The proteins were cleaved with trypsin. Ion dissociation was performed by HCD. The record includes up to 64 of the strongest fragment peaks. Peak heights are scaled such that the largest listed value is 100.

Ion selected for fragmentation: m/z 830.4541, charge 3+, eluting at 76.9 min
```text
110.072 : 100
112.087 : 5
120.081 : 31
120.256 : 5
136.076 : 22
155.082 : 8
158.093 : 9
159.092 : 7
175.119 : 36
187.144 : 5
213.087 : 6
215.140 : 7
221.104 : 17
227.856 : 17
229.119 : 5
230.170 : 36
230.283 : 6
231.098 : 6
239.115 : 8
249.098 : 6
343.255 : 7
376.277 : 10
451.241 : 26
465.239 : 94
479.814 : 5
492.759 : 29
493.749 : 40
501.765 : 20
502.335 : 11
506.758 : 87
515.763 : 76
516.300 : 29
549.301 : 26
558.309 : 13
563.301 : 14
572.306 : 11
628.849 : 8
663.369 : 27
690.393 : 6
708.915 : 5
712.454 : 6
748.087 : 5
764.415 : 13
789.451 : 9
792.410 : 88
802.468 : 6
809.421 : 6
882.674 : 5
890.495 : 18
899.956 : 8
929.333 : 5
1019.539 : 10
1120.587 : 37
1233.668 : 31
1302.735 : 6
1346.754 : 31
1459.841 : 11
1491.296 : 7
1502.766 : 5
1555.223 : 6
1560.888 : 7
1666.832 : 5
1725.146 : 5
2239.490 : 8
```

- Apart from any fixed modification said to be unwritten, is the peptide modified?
  Yes, record a TMT 6/10/11-plex tag on the N-terminus.

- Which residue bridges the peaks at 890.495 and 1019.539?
  The separation is 129.044, consistent with glutamate (E) at residue mass 129.043.

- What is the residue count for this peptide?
  20 residues long.

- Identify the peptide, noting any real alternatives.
  1. (tmt)-SAQFEHTILITETGTEILTR (confidence 0.99)

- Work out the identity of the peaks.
  110.072 immonium H, 112.087 immonium R-NH3, 120.081 immonium F, 158.093 y1-NH3, 175.119 y1, 187.144 int(TI-CO), 213.087 int(TE-H2O), 215.140 int(TI), 221.104 int(HT-H2O), 230.170 intact tag, 231.098 int(TE), 239.115 int(HT), 465.239 b6++, 501.765 y9-NH3++, 502.335 y4, 506.758 b7-H2O++, 515.763 b7++, 516.300 b3, 563.301 b8-H2O++, 572.306 b8++, 628.849 b9++, 663.369 b4, 764.415 a5, 789.451 y7, 792.410 b5, 890.495 y8, 1019.539 y9, 1120.587 y10, 1233.668 y11, 1346.754 y12, 1459.841 y13, 1560.888 y14